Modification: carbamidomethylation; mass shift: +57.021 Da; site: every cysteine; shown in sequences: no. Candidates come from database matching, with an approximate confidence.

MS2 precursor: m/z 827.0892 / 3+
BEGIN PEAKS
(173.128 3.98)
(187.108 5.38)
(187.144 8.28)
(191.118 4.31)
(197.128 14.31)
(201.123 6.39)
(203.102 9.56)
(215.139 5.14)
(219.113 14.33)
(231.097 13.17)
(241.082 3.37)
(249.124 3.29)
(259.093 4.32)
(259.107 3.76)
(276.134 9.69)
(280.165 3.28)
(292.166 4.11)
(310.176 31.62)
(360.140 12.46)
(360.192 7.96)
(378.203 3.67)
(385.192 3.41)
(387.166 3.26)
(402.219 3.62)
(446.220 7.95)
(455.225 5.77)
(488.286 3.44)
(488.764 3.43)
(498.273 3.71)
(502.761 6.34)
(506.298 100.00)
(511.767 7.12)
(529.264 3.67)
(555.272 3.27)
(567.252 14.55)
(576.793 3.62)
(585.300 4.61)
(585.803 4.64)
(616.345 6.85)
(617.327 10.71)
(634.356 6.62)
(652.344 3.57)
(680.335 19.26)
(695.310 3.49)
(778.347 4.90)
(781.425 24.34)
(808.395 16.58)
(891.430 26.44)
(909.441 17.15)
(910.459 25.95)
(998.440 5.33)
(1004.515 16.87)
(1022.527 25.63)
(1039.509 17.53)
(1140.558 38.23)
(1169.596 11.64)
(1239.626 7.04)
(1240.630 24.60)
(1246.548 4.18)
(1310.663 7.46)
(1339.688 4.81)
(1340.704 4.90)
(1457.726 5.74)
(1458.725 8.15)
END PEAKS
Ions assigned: 310.176 -> y2+ +YK; 506.298 -> y4+ +PV; 634.356 -> y5+ +Q; 781.425 -> y6+ +F; 910.459 -> y7+ +E; 1039.509 -> y8+ +E; 1140.558 -> y9+ +T; 1239.626 -> y10+ +V; 1310.663 -> y11+ +A; 1457.726 -> y12+ +F; 201.123 -> b2+ +LS; 567.252 -> b5+ +DHN; 680.335 -> b6+ +I; 808.395 -> b7+ +Q; 909.441 -> b8+ +T; 455.225 -> b8++; 1022.527 -> b9+ +I; 511.767 -> b9++; 1169.596 -> b10+ +F; 585.300 -> b10++; 1240.630 -> b11+ +A; 1339.688 -> b12+ +V; 292.166 -> y2-H2O+; 488.286 -> y4-H2O+; 617.327 -> y5-NH3+; 891.430 -> b8-H2O+; 446.220 -> b8-H2O++; 1004.515 -> b9-H2O+; 502.761 -> b9-H2O++; 576.793 -> b10-NH3++; 173.128 -> a2+; 652.344 -> a6+; 187.144 -> internal TI-CO; 191.118 -> internal FA-CO; 197.128 -> internal PV; 203.102 -> internal TE-CO; 215.139 -> internal TI; 219.113 -> internal FA; 231.097 -> internal TE; 241.082 -> internal EE-H2O; 259.093 -> internal EE; 276.134 -> internal FQ; 360.140 -> internal TEE; 360.192 -> internal PVY; 585.803 -> b10++ iso1; 1458.725 -> y12+ iso1
Ranked matches: {"LSDHNIQTIFAVTEEFQPVYK": "99%"}
Molecular formula: C114H171N27O35
Calculated monoisotopic mass: 2478.2431 Da
Error: +1.1 ppm
Matched intensity: 90%
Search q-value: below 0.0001
Protein match: Integrin beta (LOC127368572, A0A8P4KS23)
Taxon: Dicentrarchus labrax
Neutral mass: 2478.246 Da
Order not shown by the fragments: L1-S2, D3-N5, P18-V19, Y20-K21

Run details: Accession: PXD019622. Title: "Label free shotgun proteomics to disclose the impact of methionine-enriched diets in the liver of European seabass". Sample organism: Dicentrarchus labrax. Conditions of this sample: material: liver; time: 85 days of feeding. The protein sample was treated with trypsin for digestion. Spectra were acquired on Q Exactive.